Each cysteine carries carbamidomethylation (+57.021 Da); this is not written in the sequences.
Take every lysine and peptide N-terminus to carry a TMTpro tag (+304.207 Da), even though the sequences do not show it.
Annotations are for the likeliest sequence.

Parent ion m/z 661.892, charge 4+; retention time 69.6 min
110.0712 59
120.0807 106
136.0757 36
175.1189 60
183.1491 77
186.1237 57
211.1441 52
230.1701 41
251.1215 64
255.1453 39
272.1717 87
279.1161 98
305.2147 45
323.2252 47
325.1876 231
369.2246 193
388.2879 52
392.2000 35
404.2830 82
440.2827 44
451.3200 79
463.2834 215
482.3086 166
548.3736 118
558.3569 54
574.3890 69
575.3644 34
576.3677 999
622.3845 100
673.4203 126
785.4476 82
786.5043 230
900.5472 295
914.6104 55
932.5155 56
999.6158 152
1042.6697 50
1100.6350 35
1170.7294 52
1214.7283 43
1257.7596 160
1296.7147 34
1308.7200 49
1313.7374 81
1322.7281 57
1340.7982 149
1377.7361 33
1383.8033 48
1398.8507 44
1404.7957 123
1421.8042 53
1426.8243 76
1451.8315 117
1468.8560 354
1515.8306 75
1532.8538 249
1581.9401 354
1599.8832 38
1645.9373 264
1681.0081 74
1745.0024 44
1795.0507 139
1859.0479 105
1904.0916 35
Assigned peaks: y1 175.1189 | int LP-CO 183.1491 | int LP 211.1441 | y2-NH3 255.1453 | y2 272.1717 | whole tag 305.2147 | int PLN 325.1876 | b2 463.2834 | y4 482.3086 | a3 548.3736 | b3-H2O 558.3569 | b3 576.3677 | b4 673.4203 | b5 786.5043 | b6 900.5472 | y5 914.6104 | b7 999.6158 | y6 1042.6697 | y7 1170.7294 | y8 1257.7596 | y9-CH4SO 1340.7982 | y9 1404.7957 | y10-CH4SO 1468.8560 | y10-NH3 1515.8306 | y10 1532.8538 | y11-CH4SO 1581.9401 | y11 1645.9373 | y12-CH4SO 1681.0081 | y12 1745.0024 | y13-CH4SO 1795.0507 | y13 1859.0479
Sequences that fit:
- GTLPLNVIQM(ox)SQQKPLPR | confident
Modified residues: oxidation on M10 | Explained intensity: 71% | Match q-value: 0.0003 | Neutral mass: 2643.539 Da

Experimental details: Origin (species): Rattus norvegicus. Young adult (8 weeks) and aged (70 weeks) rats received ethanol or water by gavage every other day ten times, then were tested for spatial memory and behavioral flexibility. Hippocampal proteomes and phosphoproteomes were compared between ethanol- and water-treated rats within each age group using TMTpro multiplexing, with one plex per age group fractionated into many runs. Conditions of this sample: material: hippocampus; time: young adult (8 weeks old at start); tmt mix: ethanol gavage and water gavage rats; fraction: 19. The proteins underwent trypsin digestion. Mass spectrometer used: Q Exactive HF.